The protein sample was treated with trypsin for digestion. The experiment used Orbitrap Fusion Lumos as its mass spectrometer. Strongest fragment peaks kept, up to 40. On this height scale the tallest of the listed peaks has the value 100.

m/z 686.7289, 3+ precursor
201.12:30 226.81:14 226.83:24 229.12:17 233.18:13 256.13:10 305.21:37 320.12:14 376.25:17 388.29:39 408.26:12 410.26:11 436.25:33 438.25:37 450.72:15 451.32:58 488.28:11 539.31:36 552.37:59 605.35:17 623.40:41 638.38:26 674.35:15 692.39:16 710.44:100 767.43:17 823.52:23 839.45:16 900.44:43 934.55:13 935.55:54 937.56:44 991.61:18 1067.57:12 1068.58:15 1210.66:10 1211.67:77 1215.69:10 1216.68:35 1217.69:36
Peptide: EVFGDK[+304.2071]SPAISATK[+304.2071]
ID confidence: firm
Mods: a TMTpro tag on K6 and a TMTpro tag on K14; Molecular formula: C80[13C]14H154N18[15N]4O28; Calculated monoisotopic mass: 2057.1654 Da; Precursor error: -0.3 ppm; Neutral mass: 2057.165 Da; Order taken from the database: E1-V2, F3-S7, P8-A9
What each peak is:
a2 201.12
b2 229.12
internal SPA 256.13
cleaved tag 305.21
internal FGD 320.12
y1 451.32
y2 552.37
internal GDK[+304.2071] 605.35
y3 623.40
internal GDK[+304.2071]S 692.39
y4 710.44
y5 823.52
y7 991.61
b7 1067.57
b7 M+1 1068.58